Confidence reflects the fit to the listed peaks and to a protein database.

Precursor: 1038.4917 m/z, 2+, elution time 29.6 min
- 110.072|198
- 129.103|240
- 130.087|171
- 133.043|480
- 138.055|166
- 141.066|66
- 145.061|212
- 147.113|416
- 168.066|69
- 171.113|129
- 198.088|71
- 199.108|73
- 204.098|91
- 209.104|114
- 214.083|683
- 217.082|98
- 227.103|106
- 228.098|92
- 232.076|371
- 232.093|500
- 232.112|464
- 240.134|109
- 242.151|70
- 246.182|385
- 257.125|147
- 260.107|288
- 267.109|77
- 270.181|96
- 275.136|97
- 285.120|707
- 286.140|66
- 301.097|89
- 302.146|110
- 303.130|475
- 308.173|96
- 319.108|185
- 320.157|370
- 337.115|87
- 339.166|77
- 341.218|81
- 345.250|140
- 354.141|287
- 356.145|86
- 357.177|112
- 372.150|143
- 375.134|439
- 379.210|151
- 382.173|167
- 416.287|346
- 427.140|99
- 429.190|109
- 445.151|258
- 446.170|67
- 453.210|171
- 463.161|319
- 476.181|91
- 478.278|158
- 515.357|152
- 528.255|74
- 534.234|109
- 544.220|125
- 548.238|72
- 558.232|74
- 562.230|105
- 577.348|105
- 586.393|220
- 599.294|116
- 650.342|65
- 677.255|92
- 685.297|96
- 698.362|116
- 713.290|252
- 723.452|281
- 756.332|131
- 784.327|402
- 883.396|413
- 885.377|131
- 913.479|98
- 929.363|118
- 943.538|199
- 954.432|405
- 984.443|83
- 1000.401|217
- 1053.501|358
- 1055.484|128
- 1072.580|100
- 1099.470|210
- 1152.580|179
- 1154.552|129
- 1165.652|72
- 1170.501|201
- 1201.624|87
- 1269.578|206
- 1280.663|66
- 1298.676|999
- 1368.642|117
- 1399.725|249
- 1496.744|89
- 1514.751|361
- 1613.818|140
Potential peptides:
* SGSAC(+57.02)VDTPEEGYHAVAVVK | almost certain, 99%
Modified residues: carbamidomethylation on C5 | Molecular formula: C88H138N24O32S | Calculated monoisotopic mass: 2074.9630 Da | Bond coverage: 17 of 19 | Protein match: Serotransferrin (TF, P27425) | Protein positions: 437-456 | Measured neutral mass: 2074.969 Da
Fragment assignments: 147.113 -> y1; 246.182 -> y2; 345.250 -> y3; 416.287 -> y4; 515.357 -> y5; 586.393 -> y6; 723.452 -> y7; 943.538 -> y9; 1072.580 -> y10; 1201.624 -> y11; 1298.676 -> y12; 1399.725 -> y13; 1514.751 -> y14; 1613.818 -> y15; 145.061 -> b2; 232.093 -> b3; 303.130 -> b4; 463.161 -> b5; 562.230 -> b6; 677.255 -> b7; 129.103 -> y1-H2O; 130.087 -> y1-NH3; 1280.663 -> y12-H2O; 1496.744 -> y14-H2O; 214.083 -> b3-H2O; 285.120 -> b4-H2O; 445.151 -> b5-H2O; 544.220 -> b6-H2O; 204.098 -> a3; 275.136 -> a4; 534.234 -> a6; 171.113 -> internal-AV; 199.108 -> internal-TP; 209.104 -> internal-HA; 217.082 -> internal-DT; 227.103 -> internal-PE; 232.076 -> internal-AC(+57.02); 232.112 -> internal-C(+57.02)V-CO; 242.151 -> internal-AVA; 260.107 -> internal-C(+57.02)V; 270.181 -> internal-VAV; 301.097 -> internal-SAC(+57.02)-H2O; 308.173 -> internal-HAV; 319.108 -> internal-SAC(+57.02); 341.218 -> internal-AVAV; 356.145 -> internal-PEE; 375.134 -> internal-C(+57.02)VD; 379.210 -> internal-HAVA; 429.190 -> internal-GYHA; 446.170 -> internal-AC(+57.02)VD; 476.181 -> internal-C(+57.02)VDT; 713.290 -> internal-PEEGYH; 110.072 -> Imm-H; 133.043 -> Imm-C(cam)

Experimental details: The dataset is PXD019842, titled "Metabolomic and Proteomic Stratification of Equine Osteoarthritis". The sample was taken from Equus caballus. Sample details: material: synovial fluid; extract: native (no depletion). Proteolysis was carried out with trypsin. MS/MS acquired on Q Exactive.